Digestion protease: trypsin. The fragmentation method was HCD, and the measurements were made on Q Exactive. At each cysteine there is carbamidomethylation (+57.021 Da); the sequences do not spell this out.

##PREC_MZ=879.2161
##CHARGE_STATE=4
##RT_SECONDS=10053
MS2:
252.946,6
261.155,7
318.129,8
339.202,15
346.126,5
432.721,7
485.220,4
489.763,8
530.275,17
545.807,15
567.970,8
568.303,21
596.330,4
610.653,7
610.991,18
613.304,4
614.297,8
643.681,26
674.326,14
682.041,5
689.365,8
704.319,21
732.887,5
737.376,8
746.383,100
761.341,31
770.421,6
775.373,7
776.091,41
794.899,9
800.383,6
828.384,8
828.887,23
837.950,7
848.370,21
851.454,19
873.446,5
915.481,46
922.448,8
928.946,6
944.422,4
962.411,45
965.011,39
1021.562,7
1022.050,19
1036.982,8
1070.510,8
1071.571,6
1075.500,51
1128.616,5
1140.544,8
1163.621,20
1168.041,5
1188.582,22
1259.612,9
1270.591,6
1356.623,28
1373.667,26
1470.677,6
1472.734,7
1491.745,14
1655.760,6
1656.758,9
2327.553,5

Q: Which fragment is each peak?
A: 339.20 = int(PLQ), 432.72 = b7++, 530.28 = b14+++, 545.81 = b9++, 567.97 = b15+++, 596.33 = b10++, 610.65 = b16+++, 614.30 = b5, 643.68 = b17+++, 689.37 = b12++, 704.32 = y6, 737.38 = b13-H2O++, 746.38 = b13++, 761.34 = y7, 776.09 = b21+++, 794.90 = b14++, 848.37 = y8, 851.45 = b15++, 915.48 = b16++, 944.42 = y9-H2O, 962.41 = y9, 965.01 = b17++, 1021.56 = b18++, 1075.50 = y10, 1163.62 = b21++, 1188.58 = y11, 1259.61 = y12, 1356.62 = y13-NH3, 1373.67 = y13, 1472.73 = y14, 1491.75 = b13

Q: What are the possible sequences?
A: {"HSFEIIHLLTGENPLQVLVNAIINSGPREDST": "confident, 99%"}

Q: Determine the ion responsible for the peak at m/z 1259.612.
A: That's y12 at m/z 1259.612, in other words the last 12 residues (AIINSGPREDST), charge 1+.

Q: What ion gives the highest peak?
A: The ion b13++ accounts for m/z 746.383: the first 13 residues (HSFEIIHLLTGEN), charge 2+.

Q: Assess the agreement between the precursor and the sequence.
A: The error is +2.5 ppm, given a calculated m/z of 879.2139.